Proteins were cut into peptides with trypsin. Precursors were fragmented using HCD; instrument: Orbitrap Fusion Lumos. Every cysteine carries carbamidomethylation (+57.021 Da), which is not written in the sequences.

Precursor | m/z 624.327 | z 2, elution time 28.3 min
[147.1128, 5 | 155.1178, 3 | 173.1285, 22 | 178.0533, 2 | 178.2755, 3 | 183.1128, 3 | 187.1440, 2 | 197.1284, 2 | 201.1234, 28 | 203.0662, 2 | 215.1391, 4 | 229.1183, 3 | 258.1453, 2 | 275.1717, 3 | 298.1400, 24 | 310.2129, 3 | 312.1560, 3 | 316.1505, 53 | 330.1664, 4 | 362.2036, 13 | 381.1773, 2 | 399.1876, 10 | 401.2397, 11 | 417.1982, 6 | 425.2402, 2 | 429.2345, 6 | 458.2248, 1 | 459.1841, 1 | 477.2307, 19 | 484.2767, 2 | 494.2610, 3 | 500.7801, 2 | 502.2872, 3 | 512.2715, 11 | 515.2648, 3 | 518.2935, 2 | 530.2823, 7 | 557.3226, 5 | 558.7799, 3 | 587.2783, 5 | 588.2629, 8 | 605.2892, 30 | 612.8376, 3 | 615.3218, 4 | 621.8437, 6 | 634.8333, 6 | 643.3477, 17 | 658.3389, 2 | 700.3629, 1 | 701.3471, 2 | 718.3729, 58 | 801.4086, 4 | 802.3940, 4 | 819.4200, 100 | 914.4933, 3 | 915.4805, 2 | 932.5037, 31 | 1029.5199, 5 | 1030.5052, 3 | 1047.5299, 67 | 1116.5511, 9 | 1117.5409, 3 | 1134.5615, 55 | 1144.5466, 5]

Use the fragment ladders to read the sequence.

The neutral mass calculated from the precursor m/z 624.327 and charge 2+ is 1246.639 Da.

The y-ion series, read from the C-terminus, with a start of 19.018 (water plus a proton):
y1 147.1128: +128.0950 = K
y2 275.1717: +128.0589 = Q
y3 362.2036: +87.0319 = S
y4 477.2307: +115.0271 = D
y5 605.2892: +128.0585 = Q
y6 718.3729: +113.0837 = L/I
y7 819.4200: +101.0471 = T
y8 932.5037: +113.0837 = L/I
y9 1047.5299: +115.0262 = D
y10 1134.5615: +87.0316 = S
MH+ minus the last y ion: 113.09 = L/I

From the N-terminus, the b series, with one proton (1.007) as its origin:
b2 201.1234: +200.1161 = a gap, perhaps L/I + S, or T + V
b3 316.1505: +115.0271 = D
b4 429.2345: +113.0840 = L/I
b5 530.2823: +101.0478 = T

With a calculated mass of 1246.640 Da, LSDLTLQDSQK is the matched peptide. The masses do not tell L from I, so that choice is not read from the ladders.

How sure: secure
Peak annotations: {"y7+": 819.4200, "y9+": 1047.5299, "y6+": 718.3729, "y10+": 1134.5615, "b3+": 316.1505, "y8+": 932.5037, "y5+": 605.2892, "b2+": 201.1234, "b3-H2O+": 298.1400, "a2+": 173.1285, "y4+": 477.2307, "y3+": 362.2036, "a4+": 401.2397, "b5-H2O+": 512.2715, "y10-H2O+": 1116.5511, "y5-NH3+": 588.2629, "b5+": 530.2823, "SDLT internal": 417.1982, "b4+": 429.2345, "y9-H2O+": 1029.5199, "y1+": 147.1128, "y5-H2O+": 587.2783, "y7-NH3+": 802.3940, "LT internal": 215.1391, "precursor-H2O++": 615.3218, "y7-H2O+": 801.4086, "DLT internal": 330.1664, "y9-H2O++": 515.2648, "b2-H2O+": 183.1128, "y10-H2O++": 558.7799, "DL internal": 229.1183, "y8-H2O+": 914.4933, "y2+": 275.1717, "DLT-H2O internal": 312.1560, "y10-NH3+": 1117.5409, "y9-NH3+": 1030.5052, "a5+": 502.2872, "LT-CO internal": 187.1440, "y2-NH3+": 258.1453, "y6-NH3+": 701.3471, "LT-H2O internal": 197.1284, "SD internal": 203.0662, "y8-NH3+": 915.4805, "TLQD internal": 458.2248, "QDSQ internal": 459.1841, "y6-H2O+": 700.3629}